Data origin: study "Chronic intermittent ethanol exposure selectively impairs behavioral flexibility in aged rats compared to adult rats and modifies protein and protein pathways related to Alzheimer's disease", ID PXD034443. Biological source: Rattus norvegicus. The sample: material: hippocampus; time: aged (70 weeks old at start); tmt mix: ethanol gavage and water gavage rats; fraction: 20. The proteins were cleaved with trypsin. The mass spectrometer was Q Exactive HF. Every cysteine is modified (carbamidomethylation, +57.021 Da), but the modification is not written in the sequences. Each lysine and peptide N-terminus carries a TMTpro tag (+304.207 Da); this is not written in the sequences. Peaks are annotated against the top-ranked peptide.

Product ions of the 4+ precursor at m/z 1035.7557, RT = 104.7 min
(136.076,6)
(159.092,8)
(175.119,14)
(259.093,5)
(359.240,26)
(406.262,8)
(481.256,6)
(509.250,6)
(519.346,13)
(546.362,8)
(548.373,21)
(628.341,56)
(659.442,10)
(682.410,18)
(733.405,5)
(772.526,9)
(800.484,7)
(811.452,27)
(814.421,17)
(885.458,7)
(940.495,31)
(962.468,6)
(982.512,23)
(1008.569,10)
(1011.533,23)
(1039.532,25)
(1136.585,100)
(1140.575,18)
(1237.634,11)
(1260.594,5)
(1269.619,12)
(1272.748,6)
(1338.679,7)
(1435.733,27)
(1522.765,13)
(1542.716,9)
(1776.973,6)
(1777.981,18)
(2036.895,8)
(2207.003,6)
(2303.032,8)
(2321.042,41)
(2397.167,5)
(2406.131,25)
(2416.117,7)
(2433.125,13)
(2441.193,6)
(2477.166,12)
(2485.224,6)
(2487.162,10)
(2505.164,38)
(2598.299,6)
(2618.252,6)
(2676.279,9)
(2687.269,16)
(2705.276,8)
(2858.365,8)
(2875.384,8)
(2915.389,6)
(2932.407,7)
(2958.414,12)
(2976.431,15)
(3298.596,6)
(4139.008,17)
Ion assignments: no ion series assigned
Top hit: not identified